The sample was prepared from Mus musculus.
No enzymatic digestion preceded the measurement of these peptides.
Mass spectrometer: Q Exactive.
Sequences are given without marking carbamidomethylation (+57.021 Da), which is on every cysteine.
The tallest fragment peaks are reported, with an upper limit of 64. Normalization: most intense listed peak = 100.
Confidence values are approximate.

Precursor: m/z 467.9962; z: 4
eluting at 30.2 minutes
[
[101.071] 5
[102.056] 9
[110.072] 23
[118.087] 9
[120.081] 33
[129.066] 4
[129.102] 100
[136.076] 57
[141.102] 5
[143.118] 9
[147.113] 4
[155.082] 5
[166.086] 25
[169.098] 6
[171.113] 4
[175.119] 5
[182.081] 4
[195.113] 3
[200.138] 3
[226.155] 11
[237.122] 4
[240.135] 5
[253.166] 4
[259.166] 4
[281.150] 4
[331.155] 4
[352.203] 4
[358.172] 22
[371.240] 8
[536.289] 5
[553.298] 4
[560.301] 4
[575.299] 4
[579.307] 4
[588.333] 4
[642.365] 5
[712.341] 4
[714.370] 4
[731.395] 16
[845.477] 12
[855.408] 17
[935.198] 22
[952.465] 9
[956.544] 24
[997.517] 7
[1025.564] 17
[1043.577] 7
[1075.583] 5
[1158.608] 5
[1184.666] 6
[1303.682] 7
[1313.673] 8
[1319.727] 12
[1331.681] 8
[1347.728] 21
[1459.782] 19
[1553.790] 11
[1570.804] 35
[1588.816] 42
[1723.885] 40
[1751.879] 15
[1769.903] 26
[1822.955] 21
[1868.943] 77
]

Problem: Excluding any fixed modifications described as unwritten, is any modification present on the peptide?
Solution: The answer is no.

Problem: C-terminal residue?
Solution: Valine, written V.

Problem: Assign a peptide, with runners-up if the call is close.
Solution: RAPRSYPKSNSSKEYV [0.99]

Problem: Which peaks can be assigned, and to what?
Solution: 136.076 -> immonium Y; 1588.816 -> b14; 1723.885 -> a15; 1570.804 -> b14-H2O; 956.544 -> b8; 1459.782 -> b13; 1025.564 -> b9-H2O; 731.395 -> b6; 1751.879 -> b15; 102.056 -> immonium E; 118.087 -> y1; 1313.673 -> b12-H2O; 1331.681 -> b12; 1303.682 -> a12; 1043.577 -> b9; 714.370 -> b6-NH3; 281.150 -> y2; 579.307 -> b10++

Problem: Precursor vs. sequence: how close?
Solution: Error +0.9 ppm vs. calculated m/z 467.9958.

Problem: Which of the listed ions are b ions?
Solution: b6, b8, b9, b10, b12, b13, b14 and b15.

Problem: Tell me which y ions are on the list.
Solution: y1 and y2.